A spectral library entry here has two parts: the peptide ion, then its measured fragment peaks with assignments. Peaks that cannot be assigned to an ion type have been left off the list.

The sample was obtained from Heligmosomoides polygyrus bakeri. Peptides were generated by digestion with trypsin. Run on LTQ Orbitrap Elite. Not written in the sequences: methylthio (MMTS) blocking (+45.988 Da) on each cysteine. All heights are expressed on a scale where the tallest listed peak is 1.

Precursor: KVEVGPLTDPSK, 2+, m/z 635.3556
147.112 0.14 <y1>
185.090 0.03 <internal PS>
211.144 0.06 <b2-NH3>
228.168 0.14 <b2>
234.144 0.10 <y2>
313.187 0.06 <y3-H2O>
331.197 1.00 <y3>
357.213 0.14 <b3>
446.225 0.08 <y4>
456.282 0.16 <b4>
513.304 0.08 <b5>
547.273 0.08 <y5>
626.845 0.21 <parent-NH3++>
723.440 0.04 <b7>
757.409 0.20 <y7>
814.431 0.51 <y8>
824.493 0.03 <b8>
913.499 0.27 <y9>
921.503 0.05 <b9-H2O>
939.514 0.54 <b9>
1024.531 0.08 <y10-H2O>
1042.541 0.56 <y10>
1123.601 0.05 <b11>
1141.610 0.28 <y11>
Match confidence: confident, 99%

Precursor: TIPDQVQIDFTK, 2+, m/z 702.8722
101.072 0.02 <Imm-Q>
147.112 0.03 <y1>
185.092 0.04 <internal PD-CO>
187.144 0.54 <a2>
213.087 0.10 <internal PD>
215.139 0.11 <b2>
244.093 0.01 <internal DQ>
248.160 0.04 <y2>
341.146 0.15 <internal PDQ>
395.230 0.05 <y3>
440.215 0.07 <internal PDQV>
480.761 0.02 <y8-H2O++>
489.768 0.01 <y8++>
510.257 0.06 <y4>
568.274 0.05 <internal PDQVQ>
587.297 0.09 <y10-NH3++>
595.807 1.00 <y10++>
623.342 0.06 <y5>
652.352 0.01 <y11++>
681.360 0.03 <internal PDQVQI>
734.376 0.02 <y6-NH3>
751.400 0.13 <y6>
850.469 0.10 <y7>
961.503 0.03 <y8-NH3>
978.527 0.09 <y8>
1076.528 0.01 <y9-NH3>
1093.554 0.12 <y9>
1172.592 0.01 <y10-H2O>
1190.606 0.33 <y10>
Match confidence: confident, 99%

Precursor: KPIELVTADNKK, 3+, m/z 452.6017
129.101 0.18 <y1-H2O>
147.112 0.04 <y1>
183.147 0.13 <internal PI-CO>
195.129 0.03 <y3++>
211.144 0.08 <internal PI>
226.131 0.10 <b4-NH3++>
275.208 0.06 <y2>
329.679 0.04 <y6-H2O++>
340.189 0.15 <internal PIE>
382.236 0.03 <b7-H2O++>
388.220 0.04 <y7++>
389.249 0.13 <y3>
391.244 0.04 <b7++>
409.902 0.03 <y11+++>
446.600 0.14 <parent-H2O+++>
468.282 0.27 <b4>
504.277 0.26 <y4>
553.373 0.06 <a5>
564.342 0.11 <b5-NH3>
575.316 0.45 <y5>
581.366 1.00 <b5>
605.346 0.07 <b11++>
614.351 0.23 <y11++>
658.348 0.06 <y6-H2O>
663.410 0.04 <b6-NH3>
676.363 0.94 <y6>
680.435 0.31 <b6>
763.472 0.04 <b7-H2O>
775.432 0.12 <y7>
781.482 0.04 <b7>
888.515 0.04 <y8>
1017.561 0.08 <y9>
Match confidence: confident, 99%